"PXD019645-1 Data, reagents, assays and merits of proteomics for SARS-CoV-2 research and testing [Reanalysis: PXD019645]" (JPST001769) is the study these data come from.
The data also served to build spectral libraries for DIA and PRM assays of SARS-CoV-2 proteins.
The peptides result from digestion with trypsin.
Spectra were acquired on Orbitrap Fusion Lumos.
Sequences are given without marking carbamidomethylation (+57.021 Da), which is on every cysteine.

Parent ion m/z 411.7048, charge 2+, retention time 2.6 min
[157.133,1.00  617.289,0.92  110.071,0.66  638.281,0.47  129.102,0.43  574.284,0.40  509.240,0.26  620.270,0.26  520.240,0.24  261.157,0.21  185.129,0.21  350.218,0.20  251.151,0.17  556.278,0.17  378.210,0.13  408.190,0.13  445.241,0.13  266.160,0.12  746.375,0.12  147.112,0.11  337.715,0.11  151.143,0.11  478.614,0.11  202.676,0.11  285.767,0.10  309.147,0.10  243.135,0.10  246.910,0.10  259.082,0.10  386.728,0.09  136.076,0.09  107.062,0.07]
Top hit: ALETM[Oxidation]NK (prob. 99%)
Molecular formula: C33H59N9O13S
Calculated monoisotopic mass: 821.3953 Da
Precursor mass error: -0.3 ppm
Explained intensity: 48%
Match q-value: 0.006
Order not fixed by the main ion series: A1-L2
Peak annotations:
ion	m/z
y1	147.112
y2	261.157
y3	408.190
y4	509.240
y5	638.281
b2	185.129
y1-H2O	129.102
y4-CH4SO	445.241
y5-CH4SO	574.284
y5-H2O	620.270
a2	157.133